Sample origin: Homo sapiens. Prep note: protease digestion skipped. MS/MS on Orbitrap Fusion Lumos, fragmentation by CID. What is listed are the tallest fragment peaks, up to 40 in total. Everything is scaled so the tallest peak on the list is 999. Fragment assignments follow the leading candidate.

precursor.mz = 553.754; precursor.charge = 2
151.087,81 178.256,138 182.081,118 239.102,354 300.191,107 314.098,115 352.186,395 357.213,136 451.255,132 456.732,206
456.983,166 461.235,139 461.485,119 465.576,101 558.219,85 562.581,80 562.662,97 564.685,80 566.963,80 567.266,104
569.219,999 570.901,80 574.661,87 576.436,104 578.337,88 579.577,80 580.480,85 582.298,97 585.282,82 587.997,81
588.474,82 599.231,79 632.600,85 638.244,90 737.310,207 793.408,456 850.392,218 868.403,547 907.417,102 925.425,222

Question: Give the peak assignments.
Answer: {"y(1)": 182.08, "y(2)": 239.10, "internal SVL": 300.19, "b(3)": 314.10, "y(3)": 352.19, "internal SVLG": 357.21, "y(4)": 451.26, "b(6)": 569.22, "b(7)-H2O": 638.24, "b(8)-H2O": 737.31, "y(8)": 793.41, "b(9)-H2O": 850.39, "b(9)": 868.40, "b(10)-H2O": 907.42, "b(10)": 925.43}

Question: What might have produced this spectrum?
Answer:
#1 [-17.0265]-QSDPGTSVLGY [99%]